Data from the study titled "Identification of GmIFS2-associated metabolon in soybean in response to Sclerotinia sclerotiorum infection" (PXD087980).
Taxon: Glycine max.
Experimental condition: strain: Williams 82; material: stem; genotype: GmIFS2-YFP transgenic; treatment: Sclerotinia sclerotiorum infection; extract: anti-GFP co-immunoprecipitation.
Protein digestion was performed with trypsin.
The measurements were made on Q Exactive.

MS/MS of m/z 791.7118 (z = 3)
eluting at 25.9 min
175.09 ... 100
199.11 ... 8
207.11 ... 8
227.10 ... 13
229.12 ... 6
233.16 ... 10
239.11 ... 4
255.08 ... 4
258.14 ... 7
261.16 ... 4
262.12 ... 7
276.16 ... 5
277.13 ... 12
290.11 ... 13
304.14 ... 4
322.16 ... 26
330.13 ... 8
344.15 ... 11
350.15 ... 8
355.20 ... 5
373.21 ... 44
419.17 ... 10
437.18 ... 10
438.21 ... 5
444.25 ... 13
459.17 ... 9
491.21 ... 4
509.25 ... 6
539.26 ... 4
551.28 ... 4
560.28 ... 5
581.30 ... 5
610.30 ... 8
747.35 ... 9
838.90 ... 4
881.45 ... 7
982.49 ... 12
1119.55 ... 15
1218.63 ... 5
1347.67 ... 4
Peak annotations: {"y(2)+": 276.16, "y(3)+": 373.21, "y(4)+": 444.25, "b(2)+": 261.16, "y(2)-H2O+": 258.14, "y(3)-H2O+": 355.20, "a(2)+": 233.16}
Top hit: FLFMANGIM(+15.99)RNSELSSDAPEK [low, 50%] / FLFM(+15.99)ANGIMRNSELSSDAPEK [low, 40%]
Localization is not certain.
Taxon: Glycine max